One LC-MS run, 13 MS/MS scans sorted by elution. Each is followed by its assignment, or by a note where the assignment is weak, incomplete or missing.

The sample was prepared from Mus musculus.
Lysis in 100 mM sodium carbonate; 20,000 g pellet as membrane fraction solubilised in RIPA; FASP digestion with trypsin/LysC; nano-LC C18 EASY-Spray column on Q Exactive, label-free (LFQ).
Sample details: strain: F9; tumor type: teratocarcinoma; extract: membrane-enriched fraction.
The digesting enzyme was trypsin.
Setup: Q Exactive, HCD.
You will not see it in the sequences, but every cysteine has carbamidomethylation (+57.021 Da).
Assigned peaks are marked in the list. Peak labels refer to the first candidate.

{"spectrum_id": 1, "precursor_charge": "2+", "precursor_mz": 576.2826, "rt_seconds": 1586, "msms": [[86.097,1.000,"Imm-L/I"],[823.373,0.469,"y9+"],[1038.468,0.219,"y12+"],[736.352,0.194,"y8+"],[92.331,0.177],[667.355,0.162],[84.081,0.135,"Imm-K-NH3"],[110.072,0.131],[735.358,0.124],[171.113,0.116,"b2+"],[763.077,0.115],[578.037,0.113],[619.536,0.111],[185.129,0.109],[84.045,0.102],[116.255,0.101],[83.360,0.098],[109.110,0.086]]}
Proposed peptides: {"IGSASSSADAASK": "good, 90%"}
Theoretical neutral mass: 1150.5466 Da
Mass error: +3.5 ppm

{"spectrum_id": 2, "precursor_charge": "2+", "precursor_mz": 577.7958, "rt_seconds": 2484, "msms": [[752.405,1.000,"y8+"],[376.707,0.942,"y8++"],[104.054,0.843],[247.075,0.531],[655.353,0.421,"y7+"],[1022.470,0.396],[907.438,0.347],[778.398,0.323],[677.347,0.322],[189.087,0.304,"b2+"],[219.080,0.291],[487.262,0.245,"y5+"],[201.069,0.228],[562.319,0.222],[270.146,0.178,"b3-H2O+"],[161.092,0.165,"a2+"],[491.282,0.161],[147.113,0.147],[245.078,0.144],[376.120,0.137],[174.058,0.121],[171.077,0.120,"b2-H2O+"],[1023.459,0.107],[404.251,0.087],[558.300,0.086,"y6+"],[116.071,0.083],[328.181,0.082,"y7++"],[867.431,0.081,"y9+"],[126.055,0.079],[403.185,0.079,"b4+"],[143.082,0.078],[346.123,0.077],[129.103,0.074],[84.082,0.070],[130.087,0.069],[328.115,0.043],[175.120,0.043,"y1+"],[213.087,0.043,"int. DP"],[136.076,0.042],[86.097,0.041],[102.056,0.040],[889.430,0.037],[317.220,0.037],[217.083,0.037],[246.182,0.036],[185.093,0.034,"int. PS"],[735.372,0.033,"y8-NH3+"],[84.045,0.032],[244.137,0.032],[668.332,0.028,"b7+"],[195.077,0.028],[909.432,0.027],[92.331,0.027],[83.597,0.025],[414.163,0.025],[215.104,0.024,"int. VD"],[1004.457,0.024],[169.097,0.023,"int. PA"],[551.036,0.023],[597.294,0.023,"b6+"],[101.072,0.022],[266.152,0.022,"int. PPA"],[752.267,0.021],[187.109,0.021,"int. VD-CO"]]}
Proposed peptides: {"STVDPPAPSAGR": "firm, 99%"}
Theoretical neutral mass: 1153.5728 Da
Mass error: +3.7 ppm
Looks chimeric with: MDETDASSAVK [z=2] - y1+ at 147.113 | y2+ at 246.182 | b2+ at 247.075 | y3+ at 317.220 | b3+ at 376.120 | y4+ at 404.251 | y5+ at 491.282 | y6+ at 562.319 | y7+ at 677.347 | y8+ at 778.398 | y9+ at 907.438 | y10+ at 1022.470

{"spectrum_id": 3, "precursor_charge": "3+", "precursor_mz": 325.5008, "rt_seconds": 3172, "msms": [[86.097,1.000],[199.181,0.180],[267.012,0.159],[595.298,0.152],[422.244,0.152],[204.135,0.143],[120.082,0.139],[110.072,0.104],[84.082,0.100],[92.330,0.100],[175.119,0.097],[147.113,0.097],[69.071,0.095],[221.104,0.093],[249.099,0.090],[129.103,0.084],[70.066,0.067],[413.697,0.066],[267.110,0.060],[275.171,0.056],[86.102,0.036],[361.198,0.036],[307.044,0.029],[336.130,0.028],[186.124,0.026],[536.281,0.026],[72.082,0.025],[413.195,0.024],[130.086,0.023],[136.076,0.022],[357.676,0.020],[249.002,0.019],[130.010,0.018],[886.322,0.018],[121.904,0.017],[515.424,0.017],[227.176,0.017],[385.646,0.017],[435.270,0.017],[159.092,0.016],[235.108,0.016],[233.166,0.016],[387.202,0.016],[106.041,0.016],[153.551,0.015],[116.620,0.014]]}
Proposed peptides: none found

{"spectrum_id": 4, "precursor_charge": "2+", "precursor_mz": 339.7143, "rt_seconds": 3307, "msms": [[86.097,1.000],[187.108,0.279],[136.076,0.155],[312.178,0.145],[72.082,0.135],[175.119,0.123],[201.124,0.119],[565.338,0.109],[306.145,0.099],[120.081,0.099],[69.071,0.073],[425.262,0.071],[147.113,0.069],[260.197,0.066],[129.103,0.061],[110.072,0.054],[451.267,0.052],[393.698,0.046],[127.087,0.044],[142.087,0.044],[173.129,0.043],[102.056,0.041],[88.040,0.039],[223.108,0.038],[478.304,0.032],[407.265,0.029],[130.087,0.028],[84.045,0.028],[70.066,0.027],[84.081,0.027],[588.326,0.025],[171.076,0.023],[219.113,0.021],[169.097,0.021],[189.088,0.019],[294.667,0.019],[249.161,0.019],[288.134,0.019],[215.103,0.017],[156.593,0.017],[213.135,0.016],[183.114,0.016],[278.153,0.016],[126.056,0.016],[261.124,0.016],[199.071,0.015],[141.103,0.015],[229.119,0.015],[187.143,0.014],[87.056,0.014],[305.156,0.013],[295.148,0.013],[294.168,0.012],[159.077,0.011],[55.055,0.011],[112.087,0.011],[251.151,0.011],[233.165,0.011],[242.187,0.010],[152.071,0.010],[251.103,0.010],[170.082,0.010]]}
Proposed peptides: no peptide assigned

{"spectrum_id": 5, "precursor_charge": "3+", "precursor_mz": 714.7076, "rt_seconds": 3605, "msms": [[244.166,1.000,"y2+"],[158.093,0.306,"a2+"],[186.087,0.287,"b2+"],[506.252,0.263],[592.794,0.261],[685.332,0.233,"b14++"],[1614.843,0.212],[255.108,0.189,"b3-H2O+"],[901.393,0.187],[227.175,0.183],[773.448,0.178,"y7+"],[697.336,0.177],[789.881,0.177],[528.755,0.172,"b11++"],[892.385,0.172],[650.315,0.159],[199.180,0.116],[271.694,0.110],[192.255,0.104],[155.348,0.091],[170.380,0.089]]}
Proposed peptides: {"NASVNAHHGPALEAVETTVPK": "tentative, 60%", "something else": "tentative, 40%"}

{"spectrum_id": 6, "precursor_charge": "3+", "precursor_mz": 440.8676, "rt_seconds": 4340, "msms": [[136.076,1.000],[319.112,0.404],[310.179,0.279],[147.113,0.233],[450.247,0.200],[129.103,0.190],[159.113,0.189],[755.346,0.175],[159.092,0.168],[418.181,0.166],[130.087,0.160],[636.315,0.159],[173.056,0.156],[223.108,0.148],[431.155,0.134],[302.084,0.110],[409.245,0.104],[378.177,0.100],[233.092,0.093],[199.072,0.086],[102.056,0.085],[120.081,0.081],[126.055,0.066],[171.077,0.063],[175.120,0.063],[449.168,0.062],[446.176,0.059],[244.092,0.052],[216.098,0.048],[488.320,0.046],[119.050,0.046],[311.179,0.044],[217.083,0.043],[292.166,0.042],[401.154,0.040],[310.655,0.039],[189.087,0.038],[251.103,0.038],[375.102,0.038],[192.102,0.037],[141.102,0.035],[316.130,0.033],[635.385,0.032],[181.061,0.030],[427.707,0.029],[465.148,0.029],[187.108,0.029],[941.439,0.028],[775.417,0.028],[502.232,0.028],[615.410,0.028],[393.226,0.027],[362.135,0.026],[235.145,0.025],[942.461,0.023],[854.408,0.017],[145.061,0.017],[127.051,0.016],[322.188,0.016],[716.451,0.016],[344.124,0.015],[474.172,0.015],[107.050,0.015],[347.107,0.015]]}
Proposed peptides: no peptide assigned

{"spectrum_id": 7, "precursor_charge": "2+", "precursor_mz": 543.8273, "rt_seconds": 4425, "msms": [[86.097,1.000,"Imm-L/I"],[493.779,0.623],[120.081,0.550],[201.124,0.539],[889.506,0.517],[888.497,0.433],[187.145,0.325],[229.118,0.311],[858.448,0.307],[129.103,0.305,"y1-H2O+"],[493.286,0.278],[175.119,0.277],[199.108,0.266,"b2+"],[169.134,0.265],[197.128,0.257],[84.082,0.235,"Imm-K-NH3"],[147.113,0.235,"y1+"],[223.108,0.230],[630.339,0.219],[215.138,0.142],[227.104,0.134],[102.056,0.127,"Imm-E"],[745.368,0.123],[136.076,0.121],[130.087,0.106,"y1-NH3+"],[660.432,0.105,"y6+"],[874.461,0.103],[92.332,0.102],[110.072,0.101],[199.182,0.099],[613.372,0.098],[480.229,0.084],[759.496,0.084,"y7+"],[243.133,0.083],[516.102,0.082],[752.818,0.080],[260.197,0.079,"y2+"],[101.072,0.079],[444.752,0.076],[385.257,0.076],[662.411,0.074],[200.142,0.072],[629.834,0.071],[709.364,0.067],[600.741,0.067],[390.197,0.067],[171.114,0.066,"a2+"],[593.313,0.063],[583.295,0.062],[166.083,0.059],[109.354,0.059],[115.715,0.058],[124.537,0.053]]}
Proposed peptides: {"TPEVTVSIIK": "fair, 80%", "something else": "speculative, 20%"}
Looks chimeric with: VELDNMPLR [z=2] - y1+ at 175.119 | b2+ at 229.118 | y3+ at 385.257 | y5+ at 630.339 | y6+ at 745.368 | y7+ at 858.448

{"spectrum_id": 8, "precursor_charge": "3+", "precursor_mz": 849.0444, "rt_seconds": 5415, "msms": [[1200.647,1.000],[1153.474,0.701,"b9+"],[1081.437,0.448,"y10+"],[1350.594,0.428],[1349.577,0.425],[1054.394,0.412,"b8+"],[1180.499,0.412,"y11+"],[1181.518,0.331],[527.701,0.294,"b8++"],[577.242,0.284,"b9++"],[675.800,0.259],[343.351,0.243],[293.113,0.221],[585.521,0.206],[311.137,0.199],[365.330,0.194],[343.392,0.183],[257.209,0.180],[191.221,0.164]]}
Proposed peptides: {"HDCTFTYEVIVVDDGSEDQTSK": "tentative, 60%", "something else": "tentative, 40%"}

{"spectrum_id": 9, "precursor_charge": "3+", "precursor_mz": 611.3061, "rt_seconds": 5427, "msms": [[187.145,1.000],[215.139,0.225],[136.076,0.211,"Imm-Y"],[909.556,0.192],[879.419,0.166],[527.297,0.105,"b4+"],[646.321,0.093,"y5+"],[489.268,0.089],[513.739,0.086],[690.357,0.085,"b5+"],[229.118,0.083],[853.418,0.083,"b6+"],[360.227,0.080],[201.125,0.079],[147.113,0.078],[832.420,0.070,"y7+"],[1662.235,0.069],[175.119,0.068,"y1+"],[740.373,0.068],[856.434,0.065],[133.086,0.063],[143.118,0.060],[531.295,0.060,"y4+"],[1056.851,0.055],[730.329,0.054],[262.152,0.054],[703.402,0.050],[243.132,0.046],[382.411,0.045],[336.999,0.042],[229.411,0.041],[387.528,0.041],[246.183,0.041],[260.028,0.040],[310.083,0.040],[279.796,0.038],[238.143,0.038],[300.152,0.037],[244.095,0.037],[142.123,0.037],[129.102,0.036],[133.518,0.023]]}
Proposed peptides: {"RQIEYYFSVDNLER": "good, 95%"}
Theoretical neutral mass: 1830.8901 Da
Mass error: +3.5 ppm

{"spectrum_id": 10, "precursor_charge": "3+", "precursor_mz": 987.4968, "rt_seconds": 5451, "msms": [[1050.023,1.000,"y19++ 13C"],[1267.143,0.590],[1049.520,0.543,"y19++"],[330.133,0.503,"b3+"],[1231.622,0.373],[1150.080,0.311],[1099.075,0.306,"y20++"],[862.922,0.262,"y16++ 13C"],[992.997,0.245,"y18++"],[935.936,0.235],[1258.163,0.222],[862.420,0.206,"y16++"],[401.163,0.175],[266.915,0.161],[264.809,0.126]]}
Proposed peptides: {"VDDVAYTVLNFNSQQPNRPTSAPSSPR": "tentative, 60%", "something else": "tentative, 40%"}

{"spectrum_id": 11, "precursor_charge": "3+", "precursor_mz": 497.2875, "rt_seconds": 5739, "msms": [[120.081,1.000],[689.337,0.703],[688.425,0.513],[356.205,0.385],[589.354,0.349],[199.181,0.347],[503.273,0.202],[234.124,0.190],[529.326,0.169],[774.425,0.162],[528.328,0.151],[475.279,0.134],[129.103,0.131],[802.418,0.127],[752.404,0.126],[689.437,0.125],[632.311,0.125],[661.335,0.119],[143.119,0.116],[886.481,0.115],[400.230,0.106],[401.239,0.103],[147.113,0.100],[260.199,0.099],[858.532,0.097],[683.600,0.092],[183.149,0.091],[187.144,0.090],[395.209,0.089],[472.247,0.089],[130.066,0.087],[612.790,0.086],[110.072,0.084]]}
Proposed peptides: not identified

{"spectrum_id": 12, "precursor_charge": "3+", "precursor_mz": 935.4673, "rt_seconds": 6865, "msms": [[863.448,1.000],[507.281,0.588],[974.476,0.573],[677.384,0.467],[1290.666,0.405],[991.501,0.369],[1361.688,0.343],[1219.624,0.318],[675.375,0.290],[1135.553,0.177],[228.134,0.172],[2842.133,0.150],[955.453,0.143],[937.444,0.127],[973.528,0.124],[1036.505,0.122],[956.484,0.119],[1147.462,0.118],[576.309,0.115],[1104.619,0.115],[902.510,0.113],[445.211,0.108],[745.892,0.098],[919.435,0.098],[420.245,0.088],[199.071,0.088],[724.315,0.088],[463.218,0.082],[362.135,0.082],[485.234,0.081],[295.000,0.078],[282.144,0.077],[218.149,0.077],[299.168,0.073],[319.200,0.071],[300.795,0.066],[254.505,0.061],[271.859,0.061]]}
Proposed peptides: no peptide assigned

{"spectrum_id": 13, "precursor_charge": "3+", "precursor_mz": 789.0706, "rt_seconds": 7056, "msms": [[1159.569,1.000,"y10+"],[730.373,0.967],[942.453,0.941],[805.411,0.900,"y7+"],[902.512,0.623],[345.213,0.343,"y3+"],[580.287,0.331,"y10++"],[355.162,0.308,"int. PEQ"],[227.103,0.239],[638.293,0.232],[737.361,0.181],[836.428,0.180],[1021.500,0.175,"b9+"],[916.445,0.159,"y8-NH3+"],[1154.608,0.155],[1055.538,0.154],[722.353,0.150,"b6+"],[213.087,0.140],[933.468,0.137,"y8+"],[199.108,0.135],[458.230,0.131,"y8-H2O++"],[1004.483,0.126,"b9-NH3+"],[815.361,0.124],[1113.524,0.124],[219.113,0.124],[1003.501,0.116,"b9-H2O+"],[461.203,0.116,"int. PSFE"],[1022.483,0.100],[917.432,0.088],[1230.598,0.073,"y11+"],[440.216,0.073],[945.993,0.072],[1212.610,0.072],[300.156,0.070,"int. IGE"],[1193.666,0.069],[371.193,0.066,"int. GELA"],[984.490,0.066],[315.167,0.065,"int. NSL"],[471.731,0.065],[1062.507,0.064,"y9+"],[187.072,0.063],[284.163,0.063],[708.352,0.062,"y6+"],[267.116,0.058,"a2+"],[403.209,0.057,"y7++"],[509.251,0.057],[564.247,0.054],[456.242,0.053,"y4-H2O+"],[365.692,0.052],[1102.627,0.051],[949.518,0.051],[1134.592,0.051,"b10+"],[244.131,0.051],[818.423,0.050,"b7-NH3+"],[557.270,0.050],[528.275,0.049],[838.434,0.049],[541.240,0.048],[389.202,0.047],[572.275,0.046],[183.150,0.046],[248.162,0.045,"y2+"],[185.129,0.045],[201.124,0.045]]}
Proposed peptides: {"YMNSLLIGELAPEQPSFEPTK at M+1": "good, 90%"}
Theoretical neutral mass: 2363.1719 Da